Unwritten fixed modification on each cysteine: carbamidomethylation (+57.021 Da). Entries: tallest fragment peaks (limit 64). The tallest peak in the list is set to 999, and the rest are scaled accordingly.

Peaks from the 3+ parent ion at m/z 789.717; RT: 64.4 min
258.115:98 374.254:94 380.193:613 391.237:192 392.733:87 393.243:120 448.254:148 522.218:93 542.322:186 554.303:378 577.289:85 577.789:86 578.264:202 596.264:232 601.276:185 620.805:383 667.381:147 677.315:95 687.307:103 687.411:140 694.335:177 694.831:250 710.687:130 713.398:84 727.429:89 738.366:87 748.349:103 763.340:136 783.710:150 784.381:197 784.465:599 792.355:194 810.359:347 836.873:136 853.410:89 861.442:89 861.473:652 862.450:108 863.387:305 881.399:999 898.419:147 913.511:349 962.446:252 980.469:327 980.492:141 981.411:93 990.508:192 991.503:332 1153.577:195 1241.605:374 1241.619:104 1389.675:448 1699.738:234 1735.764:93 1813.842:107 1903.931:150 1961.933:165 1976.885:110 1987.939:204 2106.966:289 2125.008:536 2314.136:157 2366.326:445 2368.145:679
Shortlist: unknown
Precursor neutral mass: 2366.129 Da

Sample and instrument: Proteins were subjected to digestion with trypsin. Spectra from timsTOF Pro.